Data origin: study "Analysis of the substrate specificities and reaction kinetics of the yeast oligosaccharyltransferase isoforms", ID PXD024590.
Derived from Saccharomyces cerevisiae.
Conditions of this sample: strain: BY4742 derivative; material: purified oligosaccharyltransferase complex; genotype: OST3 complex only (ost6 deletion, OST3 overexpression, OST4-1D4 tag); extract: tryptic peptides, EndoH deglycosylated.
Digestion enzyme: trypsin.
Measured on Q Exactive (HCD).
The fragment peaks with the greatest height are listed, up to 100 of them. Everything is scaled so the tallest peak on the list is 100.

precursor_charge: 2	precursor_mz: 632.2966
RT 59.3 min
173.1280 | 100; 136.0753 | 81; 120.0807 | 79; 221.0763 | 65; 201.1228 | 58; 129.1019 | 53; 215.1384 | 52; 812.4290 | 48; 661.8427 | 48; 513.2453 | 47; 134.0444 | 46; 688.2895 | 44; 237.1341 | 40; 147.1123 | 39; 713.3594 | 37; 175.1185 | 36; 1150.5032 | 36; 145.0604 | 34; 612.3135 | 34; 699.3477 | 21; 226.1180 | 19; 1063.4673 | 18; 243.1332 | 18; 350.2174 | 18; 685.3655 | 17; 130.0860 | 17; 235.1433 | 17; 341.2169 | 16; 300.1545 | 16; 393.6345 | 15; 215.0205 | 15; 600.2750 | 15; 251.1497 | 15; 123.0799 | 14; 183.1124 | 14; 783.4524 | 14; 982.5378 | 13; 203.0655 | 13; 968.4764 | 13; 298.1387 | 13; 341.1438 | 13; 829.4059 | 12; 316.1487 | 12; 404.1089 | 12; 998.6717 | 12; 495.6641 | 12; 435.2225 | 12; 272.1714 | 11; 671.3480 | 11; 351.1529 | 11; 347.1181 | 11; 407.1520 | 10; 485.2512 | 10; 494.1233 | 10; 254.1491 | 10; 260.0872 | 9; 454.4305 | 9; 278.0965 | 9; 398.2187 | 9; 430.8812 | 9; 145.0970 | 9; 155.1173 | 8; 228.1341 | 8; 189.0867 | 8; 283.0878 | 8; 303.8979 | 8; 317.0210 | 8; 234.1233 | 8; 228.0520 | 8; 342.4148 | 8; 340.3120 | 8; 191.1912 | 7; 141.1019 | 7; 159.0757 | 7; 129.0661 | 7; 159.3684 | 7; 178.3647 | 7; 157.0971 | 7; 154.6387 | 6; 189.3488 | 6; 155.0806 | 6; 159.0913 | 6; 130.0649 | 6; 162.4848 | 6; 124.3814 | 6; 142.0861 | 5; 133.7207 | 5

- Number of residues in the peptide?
  12 residues long.

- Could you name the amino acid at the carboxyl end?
  D, that is, aspartate.

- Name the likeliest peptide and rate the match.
  * LSDFLHVSSGSD [0.99]

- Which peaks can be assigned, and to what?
  173.1280 -> a2 | 120.0807 -> imm(F) | 221.0763 -> y2 | 201.1228 -> b2 | 812.4290 -> b7 | 513.2453 -> int. DFLH | 134.0444 -> y1 | 688.2895 -> y7 | 713.3594 -> b6 | 1150.5032 -> y11 | 1063.4673 -> y10 | 350.2174 -> int. LHV | 685.3655 -> a6 | 183.1124 -> b2-H2O | 203.0655 -> y2-H2O | 968.4764 -> b9-H2O | 298.1387 -> b3-H2O | 316.1487 -> b3 | 347.1181 -> y4-H2O | 260.0872 -> y3-H2O | 278.0965 -> y3 | 398.2187 -> int. FLH

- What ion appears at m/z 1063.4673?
  Assignment for m/z 1063.4673: y10, i.e. the last 10 residues (DFLHVSSGSD), charge 1+.

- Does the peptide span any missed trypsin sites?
  The peptide contains none.